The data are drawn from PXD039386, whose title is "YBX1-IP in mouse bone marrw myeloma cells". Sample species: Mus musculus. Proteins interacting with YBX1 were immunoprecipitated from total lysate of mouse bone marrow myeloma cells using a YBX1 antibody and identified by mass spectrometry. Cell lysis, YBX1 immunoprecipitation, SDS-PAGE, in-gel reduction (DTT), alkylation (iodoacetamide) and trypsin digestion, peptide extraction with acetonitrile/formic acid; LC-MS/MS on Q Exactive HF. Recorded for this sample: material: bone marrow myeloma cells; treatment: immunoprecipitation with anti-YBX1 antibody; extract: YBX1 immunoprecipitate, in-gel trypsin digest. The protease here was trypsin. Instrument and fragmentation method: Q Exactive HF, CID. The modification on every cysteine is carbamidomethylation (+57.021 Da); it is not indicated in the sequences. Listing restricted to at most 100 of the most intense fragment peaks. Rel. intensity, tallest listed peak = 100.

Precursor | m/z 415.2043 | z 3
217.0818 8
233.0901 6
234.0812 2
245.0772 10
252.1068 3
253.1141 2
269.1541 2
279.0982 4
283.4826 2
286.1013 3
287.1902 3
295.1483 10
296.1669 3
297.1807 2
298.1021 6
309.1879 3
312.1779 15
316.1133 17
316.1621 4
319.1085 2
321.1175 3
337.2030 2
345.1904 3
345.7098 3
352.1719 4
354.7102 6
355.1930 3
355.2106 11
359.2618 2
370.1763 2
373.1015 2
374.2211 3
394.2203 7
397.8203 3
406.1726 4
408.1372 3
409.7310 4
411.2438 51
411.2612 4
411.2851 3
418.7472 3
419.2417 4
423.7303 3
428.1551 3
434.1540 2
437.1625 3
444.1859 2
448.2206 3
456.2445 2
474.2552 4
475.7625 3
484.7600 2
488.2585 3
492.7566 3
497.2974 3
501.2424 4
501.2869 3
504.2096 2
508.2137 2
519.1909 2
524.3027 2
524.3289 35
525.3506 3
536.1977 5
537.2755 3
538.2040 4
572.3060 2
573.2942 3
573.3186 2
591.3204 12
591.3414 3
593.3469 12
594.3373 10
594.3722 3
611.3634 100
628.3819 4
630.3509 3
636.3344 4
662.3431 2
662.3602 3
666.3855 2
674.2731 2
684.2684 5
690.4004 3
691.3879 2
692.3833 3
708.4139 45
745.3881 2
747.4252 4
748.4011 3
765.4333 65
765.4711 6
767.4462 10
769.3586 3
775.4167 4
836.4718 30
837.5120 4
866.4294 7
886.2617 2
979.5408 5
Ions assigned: y_2 = 312.1779; y_3 = 411.2438; y_4 = 524.3289; y_5 = 611.3634; y_6 = 708.4139; y_6^2 = 354.7102; y_7 = 765.4333; y_8 = 836.4718; b_2 = 279.0982; b_3 = 408.1372; b_5 = 536.1977; y_2-NH3 = 295.1483; y_3-NH3 = 394.2203; y_5-H2O = 593.3469; y_5-NH3 = 594.3373; y_5-H2O^2 = 297.1807; y_6-H2O = 690.4004; y_6-NH3 = 691.3879; y_6-H2O^2 = 345.7098; y_7-H2O = 747.4252; y_7-NH3 = 748.4011; y_7-H2O^2 = 374.2211; y_8-H2O^2 = 409.7310; y_9-H2O^2 = 474.2552; internal-DE-CO = 217.0818; internal-DE = 245.0772; internal-DEA-H2O = 298.1021; internal-DEA = 316.1133
Suggested sequence: YDEAGPSIVHR (0.99)
Formula: C54H82N16O18; Calculated monoisotopic mass: 1242.5993 Da; Mass error: -6.6 ppm; Explained intensity: 66%; Bonds covered: 8 of 10